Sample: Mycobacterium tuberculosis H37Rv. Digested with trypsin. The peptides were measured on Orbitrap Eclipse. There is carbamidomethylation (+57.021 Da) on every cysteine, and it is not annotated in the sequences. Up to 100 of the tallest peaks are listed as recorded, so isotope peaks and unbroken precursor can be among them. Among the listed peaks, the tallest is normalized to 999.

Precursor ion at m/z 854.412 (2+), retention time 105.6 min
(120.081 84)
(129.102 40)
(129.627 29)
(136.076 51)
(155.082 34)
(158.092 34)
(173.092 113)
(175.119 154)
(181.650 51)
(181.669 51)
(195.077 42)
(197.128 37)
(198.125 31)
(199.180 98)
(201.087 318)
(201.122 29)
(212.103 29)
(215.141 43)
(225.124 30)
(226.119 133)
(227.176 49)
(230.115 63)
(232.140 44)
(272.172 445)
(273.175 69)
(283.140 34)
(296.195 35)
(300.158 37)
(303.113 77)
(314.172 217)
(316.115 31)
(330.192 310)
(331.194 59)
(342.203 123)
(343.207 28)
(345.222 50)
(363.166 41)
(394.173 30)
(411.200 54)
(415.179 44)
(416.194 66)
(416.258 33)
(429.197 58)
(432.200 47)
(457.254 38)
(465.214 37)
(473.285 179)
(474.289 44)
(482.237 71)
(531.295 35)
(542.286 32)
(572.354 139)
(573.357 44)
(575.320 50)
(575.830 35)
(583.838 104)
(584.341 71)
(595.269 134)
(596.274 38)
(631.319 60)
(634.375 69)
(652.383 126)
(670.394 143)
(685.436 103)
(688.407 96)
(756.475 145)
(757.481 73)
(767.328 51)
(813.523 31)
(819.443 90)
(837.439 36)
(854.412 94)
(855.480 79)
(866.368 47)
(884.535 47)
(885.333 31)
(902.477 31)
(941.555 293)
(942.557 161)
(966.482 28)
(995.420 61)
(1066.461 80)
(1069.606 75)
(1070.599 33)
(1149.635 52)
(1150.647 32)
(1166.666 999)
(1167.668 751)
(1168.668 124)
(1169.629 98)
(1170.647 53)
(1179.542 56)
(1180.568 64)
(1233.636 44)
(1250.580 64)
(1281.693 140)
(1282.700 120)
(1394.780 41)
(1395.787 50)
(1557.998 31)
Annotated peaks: y1 +R (175.12); y3 +PC (432.20); y4 +Y (595.27); y7 +VGD (866.37); y8 +E (995.42); y9 +A (1066.46); y10 +L (1179.54); y11 +A (1250.58); b2 +LL (227.18); y1-NH3 (158.09); y3-NH3 (415.18); a2 (199.18); precursor^2 (854.41); imm. Y (136.08); y4 13C (596.27)
Peptide matches:
* LLCAALAEVGDYPCR (90%)
Modifications: only the fixed ones
Molecular formula: C73H118N20O23S2
Theoretical neutral mass: 1706.8120 Da
Matched intensity: 11%
Bonds covered: 9 of 14
Species: Mycobacterium tuberculosis
Measured neutral mass: 1706.809 Da
Order taken from the database: C3-A4, V9-D11, P13-C14
Looks chimeric with: AEILDPQGQAIVGALGR [z=2] - b2 (201.09); y2 (232.14); b3 (314.17); y3 (345.22); y4 (416.26); y5 (473.29); y6 (572.35); y7 (685.44); y8 (756.48); y9 (884.54); y10 (941.56); y11 (1069.61); y12 (1166.67); y13 (1281.69); y14 (1394.78)